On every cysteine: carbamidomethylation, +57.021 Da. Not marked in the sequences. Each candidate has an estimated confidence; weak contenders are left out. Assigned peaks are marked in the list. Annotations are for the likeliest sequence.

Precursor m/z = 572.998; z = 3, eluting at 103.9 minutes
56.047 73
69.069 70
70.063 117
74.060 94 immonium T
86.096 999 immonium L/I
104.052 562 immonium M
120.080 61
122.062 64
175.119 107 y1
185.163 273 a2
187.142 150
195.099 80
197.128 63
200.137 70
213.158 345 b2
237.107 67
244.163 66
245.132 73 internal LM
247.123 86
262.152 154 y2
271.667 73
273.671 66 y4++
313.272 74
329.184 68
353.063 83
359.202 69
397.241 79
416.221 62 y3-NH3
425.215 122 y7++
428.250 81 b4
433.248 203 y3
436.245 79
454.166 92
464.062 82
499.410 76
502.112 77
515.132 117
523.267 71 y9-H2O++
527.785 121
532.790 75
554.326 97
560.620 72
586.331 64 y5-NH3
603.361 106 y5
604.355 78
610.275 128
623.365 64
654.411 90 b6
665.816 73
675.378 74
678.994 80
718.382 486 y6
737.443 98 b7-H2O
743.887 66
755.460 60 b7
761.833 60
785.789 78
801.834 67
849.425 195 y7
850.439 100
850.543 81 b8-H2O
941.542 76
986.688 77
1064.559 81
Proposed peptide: IVSQLLTLMDGLK[Carbamyl]SR - very likely, 90%
Modified residues: carbamylation on K13 | Formula: C74H133N21O23S | Share of listed intensity explained: 56% | Cleavages seen: 11 of 14 | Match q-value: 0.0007 | Observed mass: 1715.972 Da | Order not fixed by the main ion series: I1-V2, S3-Q4

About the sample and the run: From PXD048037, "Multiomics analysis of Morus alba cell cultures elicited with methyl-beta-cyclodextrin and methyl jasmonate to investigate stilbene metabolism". The sample was taken from Morus alba. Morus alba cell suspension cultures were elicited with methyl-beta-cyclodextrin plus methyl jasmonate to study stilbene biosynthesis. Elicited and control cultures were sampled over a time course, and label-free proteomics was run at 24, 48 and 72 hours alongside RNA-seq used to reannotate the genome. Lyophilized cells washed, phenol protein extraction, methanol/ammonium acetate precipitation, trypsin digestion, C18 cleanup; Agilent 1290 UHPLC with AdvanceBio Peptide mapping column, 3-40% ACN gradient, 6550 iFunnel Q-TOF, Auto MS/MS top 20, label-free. Experimental condition: material: suspension culture cells; extract: total protein, phenol extraction, tryptic digest. Proteins were digested with trypsin. The peptide ions were fragmented by CID; the mass spectrometer was 6550 iFunnel Q-TOF LC/MS.